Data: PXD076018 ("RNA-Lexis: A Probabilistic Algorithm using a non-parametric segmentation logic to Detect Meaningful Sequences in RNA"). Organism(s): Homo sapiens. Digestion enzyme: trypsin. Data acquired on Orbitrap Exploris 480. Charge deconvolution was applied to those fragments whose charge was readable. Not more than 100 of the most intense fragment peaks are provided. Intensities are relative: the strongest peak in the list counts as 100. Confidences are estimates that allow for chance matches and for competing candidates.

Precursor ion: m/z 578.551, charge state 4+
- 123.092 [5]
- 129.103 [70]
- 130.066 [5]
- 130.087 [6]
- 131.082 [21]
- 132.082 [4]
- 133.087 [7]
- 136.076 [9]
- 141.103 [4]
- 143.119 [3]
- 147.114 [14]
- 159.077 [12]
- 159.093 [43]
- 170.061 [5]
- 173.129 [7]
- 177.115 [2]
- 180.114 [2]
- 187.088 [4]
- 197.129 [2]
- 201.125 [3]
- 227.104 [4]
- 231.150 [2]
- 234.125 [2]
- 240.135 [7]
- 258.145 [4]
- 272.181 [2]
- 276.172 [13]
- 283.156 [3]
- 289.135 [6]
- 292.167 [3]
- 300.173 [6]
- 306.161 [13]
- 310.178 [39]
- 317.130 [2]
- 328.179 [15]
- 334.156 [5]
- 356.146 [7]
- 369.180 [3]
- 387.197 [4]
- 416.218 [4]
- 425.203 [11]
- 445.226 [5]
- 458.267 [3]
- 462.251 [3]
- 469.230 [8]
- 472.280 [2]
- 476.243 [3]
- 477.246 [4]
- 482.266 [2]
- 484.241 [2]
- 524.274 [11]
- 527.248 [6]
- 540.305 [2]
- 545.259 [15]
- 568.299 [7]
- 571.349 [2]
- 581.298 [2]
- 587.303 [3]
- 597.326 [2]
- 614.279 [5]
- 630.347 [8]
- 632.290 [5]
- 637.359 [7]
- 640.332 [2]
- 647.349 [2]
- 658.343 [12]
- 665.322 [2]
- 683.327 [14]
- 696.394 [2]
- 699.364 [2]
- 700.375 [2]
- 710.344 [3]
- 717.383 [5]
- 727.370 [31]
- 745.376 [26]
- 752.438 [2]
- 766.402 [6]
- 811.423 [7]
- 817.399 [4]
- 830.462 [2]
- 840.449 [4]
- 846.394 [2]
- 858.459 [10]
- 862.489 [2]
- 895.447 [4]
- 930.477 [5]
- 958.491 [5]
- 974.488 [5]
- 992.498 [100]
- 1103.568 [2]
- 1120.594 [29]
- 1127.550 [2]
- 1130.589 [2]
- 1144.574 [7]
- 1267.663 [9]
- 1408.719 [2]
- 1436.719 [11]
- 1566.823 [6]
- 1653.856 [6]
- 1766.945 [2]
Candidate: SAEKEISLWFKPEELVDYK [very strong, 99%]
Chemical formula: C108H163N23O33
Explained intensity: 79%
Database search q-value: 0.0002
Protein's organism: Homo sapiens
Residues the ladder does not order: S1-A2, E3-K4
Peak labels: 129.103 -> y1-H2O, 130.087 -> y1-NH3, 131.082 -> a2, 136.076 -> Y immonium, 147.114 -> y1, 159.077 -> b2, 159.093 -> W immonium, 173.129 -> int. IS-CO, 201.125 -> int. IS, 227.104 -> int. PE, 240.135 -> int. EK-H2O, 258.145 -> int. EK, 276.172 -> int. FK, 292.167 -> y2-H2O, 300.173 -> int. LW, 306.161 -> int. WF-CO, 310.178 -> y2, 334.156 -> int. WF, 356.146 -> int. PEE, 416.218 -> b4, 425.203 -> y3, 462.251 -> int. WFK, 469.230 -> int. PEEL, 484.241 -> int. KPEE, 524.274 -> y4, 527.248 -> b5-H2O, 545.259 -> b5, 568.299 -> int. PEELV, 587.303 -> b10-H2O++, 630.347 -> a6, 637.359 -> y5, 640.332 -> b6-H2O, 658.343 -> b6, 683.327 -> int. PEELVD, 700.375 -> b12-NH3++, 717.383 -> a7, 727.370 -> y11++, 745.376 -> b7, 766.402 -> y6, 830.462 -> a8, 840.449 -> b8-H2O, 858.459 -> b8, 895.447 -> y7, 974.488 -> y8-H2O, 992.498 -> y8, 1103.568 -> y9-NH3, 1120.594 -> y9, 1267.663 -> y10, 1436.719 -> y11-NH3, 1566.823 -> y12, 1653.856 -> y13, 1766.945 -> y14